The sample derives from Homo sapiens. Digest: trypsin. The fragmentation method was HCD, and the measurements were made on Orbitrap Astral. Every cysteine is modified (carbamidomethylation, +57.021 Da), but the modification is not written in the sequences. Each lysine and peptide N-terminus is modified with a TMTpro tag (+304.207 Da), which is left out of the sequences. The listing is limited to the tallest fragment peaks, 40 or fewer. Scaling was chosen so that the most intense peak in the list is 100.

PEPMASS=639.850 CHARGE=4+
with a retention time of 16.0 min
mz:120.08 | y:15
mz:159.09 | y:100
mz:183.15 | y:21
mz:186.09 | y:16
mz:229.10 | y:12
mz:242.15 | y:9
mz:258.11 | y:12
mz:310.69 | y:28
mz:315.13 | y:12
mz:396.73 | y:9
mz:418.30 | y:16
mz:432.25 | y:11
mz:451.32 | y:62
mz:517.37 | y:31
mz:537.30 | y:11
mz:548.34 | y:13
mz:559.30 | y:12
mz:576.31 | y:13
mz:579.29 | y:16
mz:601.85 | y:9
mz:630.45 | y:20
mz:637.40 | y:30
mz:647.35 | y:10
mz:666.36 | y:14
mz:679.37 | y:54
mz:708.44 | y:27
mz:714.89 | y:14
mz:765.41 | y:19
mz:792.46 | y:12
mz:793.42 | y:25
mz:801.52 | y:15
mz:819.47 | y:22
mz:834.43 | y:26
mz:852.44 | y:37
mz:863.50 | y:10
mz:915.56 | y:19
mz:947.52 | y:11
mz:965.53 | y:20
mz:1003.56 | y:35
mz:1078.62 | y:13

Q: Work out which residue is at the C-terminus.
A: K, lysine.

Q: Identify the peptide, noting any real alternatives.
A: TMLDSLWAAGQELQAWK (confident, 99%)

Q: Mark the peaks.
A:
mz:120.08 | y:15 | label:unassigned
mz:159.09 | y:100 | label:immonium W
mz:183.15 | y:21 | label:unassigned
mz:186.09 | y:16 | label:int(GQ)
mz:229.10 | y:12 | label:unassigned
mz:242.15 | y:9 | label:int(LQ)
mz:258.11 | y:12 | label:int(QE)
mz:310.69 | y:28 | label:y_2-NH3++
mz:315.13 | y:12 | label:int(GQE)
mz:396.73 | y:9 | label:unassigned
mz:418.30 | y:16 | label:unassigned
mz:432.25 | y:11 | label:unassigned
mz:451.32 | y:62 | label:y_1+
mz:517.37 | y:31 | label:unassigned
mz:537.30 | y:11 | label:b_2+
mz:548.34 | y:13 | label:unassigned
mz:559.30 | y:12 | label:unassigned
mz:576.31 | y:13 | label:unassigned
mz:579.29 | y:16 | label:unassigned
mz:601.85 | y:9 | label:unassigned
mz:630.45 | y:20 | label:unassigned
mz:637.40 | y:30 | label:y_2+
mz:647.35 | y:10 | label:unassigned
mz:666.36 | y:14 | label:unassigned
mz:679.37 | y:54 | label:unassigned
mz:708.44 | y:27 | label:y_3+
mz:714.89 | y:14 | label:unassigned
mz:765.41 | y:19 | label:b_4+
mz:792.46 | y:12 | label:unassigned
mz:793.42 | y:25 | label:unassigned
mz:801.52 | y:15 | label:unassigned
mz:819.47 | y:22 | label:y_4-NH3+
mz:834.43 | y:26 | label:b_5-H2O+
mz:852.44 | y:37 | label:b_5+
mz:863.50 | y:10 | label:unassigned
mz:915.56 | y:19 | label:unassigned
mz:947.52 | y:11 | label:b_6-H2O+
mz:965.53 | y:20 | label:b_6+
mz:1003.56 | y:35 | label:unassigned
mz:1078.62 | y:13 | label:y_6+
Further peaks fit a co-eluting peptide: LVINGNPITIFQER (3+), giving b_2+ 517.37, y_4+ 579.29, b_3+ 630.45, y_6+ 793.42, b_5+ 801.52, b_6+ 915.56, y_8+ 1003.56